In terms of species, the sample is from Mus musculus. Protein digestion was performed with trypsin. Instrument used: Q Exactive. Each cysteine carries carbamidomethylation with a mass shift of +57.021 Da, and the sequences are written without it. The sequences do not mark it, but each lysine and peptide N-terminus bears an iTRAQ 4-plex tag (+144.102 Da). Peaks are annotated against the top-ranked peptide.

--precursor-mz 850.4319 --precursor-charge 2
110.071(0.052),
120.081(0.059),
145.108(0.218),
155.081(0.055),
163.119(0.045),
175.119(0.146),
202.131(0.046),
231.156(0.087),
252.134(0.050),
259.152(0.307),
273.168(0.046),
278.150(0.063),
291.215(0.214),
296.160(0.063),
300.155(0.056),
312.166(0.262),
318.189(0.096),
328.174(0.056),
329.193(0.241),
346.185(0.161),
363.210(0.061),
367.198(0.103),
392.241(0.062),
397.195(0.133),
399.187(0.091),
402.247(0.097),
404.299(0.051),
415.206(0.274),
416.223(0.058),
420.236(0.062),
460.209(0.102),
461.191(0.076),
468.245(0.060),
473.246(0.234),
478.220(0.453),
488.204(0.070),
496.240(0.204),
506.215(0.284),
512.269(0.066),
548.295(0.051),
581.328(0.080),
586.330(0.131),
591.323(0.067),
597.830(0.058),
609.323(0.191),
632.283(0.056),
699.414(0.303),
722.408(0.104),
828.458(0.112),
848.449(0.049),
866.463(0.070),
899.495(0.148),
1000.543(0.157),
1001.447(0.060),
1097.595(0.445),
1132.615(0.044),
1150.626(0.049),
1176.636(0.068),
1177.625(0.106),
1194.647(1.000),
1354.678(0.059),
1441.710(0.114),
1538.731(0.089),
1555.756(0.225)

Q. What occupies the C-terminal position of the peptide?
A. Arginine, symbol R.

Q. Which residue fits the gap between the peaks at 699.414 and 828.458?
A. The gap is 129.044, which matches glutamate (E), residue mass 129.043.

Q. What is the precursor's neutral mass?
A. Taking the proton mass 1.00728 off the m/z and then multiplying by 2 gives 1698.849 Da.

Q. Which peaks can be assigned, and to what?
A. [(175.119, "y1"), (329.193, "y3"), (416.223, "y4"), (473.246, "y5"), (586.330, "y6"), (699.414, "y7"), (828.458, "y8"), (899.495, "y9"), (1000.543, "y10"), (1097.595, "y11"), (1194.647, "y12"), (597.830, "y12^2+"), (1354.678, "y13"), (1441.710, "y14"), (259.152, "b1"), (346.185, "b2"), (506.215, "b3"), (1001.447, "b8"), (312.166, "y3-NH3"), (1176.636, "y12-H2O"), (1177.625, "y12-NH3"), (328.174, "b2-H2O"), (488.204, "b3-H2O"), (231.156, "a1"), (318.189, "a2"), (478.220, "a3"), (155.081, "internal PG"), (278.150, "internal PPT-H2O"), (296.160, "internal PPT"), (367.198, "internal PPTA"), (399.187, "internal PTAE"), (496.240, "internal PPTAE"), (512.269, "internal PTAEL"), (609.323, "internal PPTAEL"), (145.108, "whole tag")]

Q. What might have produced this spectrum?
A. NSCPPTAELLGSPGR
Estimated probability: 99%

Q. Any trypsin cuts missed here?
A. No missed sites.

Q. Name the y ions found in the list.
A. y1, y3, y4, y5, y6, y7, y8, y9, y10, y11, y12, y13 and y14.

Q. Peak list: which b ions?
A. b1, b2, b3 and b8.

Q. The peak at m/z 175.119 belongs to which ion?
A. The peak at m/z 175.119 comes from y1, that is, the last residue (R), charge 1+.